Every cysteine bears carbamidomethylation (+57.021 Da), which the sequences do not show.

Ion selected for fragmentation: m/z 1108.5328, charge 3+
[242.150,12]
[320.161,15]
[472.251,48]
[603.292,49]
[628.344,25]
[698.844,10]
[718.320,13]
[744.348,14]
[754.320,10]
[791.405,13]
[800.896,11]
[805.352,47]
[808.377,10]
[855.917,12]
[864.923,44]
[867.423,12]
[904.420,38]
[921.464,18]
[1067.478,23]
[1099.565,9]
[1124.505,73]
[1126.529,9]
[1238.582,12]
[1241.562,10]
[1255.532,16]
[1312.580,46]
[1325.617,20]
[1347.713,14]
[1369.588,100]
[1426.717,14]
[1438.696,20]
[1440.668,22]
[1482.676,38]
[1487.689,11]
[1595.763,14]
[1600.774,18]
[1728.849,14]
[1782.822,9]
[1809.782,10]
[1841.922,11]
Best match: LAASEAATFLSHQCIQILGGMGYVSDMPAER
Assignment confidence: 0.90
Modifications: only the fixed ones
Elemental formula: C143H227N39O46S3
Calculated mass: 3322.5785 Da
Precursor error: -0.6 ppm
Protein match: Short-chain specific acyl-CoA dehydrogenase, mitochondrial (PSYICH_LOCUS10428, A0A9P0GGQ0)
Taxon: Psylliodes chrysocephalus
Measured neutral mass: 3322.577 Da
Residues the ladder does not order: L1-C14, P28-R31
Assignments: int IQ 242.150 | int ATF 320.161 | y4 472.251 | y5 603.292 | y6 718.320 | b14++ 744.348 | b15++ 800.896 | y7 805.352 | b16-H2O++ 855.917 | b16++ 864.923 | y8 904.420 | b17++ 921.464 | y9 1067.478 | y10 1124.505 | y11 1255.532 | y12 1312.580 | y13 1369.588 | y14 1482.676 | b14 1487.689 | y15 1595.763 | b15 1600.774 | b16 1728.849 | b17 1841.922

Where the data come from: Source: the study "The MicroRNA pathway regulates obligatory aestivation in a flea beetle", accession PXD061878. Source organism: Psylliodes chrysocephalus. The sample: material: whole body, adult females (pool of 4). The digesting enzyme was trypsin. The instrument in this experiment was Q Exactive; ions were fragmented by HCD.